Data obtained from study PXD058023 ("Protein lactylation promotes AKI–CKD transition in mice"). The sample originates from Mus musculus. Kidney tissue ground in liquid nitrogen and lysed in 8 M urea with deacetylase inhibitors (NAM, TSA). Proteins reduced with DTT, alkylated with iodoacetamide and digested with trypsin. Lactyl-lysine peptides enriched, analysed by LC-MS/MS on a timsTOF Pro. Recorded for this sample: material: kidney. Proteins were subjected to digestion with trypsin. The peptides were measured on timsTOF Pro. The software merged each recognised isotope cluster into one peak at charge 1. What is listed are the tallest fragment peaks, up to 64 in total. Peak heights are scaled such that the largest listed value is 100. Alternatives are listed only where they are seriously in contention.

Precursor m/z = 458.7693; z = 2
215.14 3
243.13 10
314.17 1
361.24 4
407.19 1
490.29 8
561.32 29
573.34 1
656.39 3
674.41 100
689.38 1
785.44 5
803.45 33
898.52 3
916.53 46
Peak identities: y2 at 361.24, y3 at 490.29, y4 at 561.32, y5 at 674.41, y6 at 803.45, b2 at 243.13, y5-H2O at 656.39, y6-H2O at 785.44, a2 at 215.14, precursor at 916.53, ELA internal at 314.17
Possible sequences:
1) LELAEK(hib)K (prob. 0.75)
2) LEIAEK(hib)K (prob. 0.10)
3) something unlisted (prob. 0.15)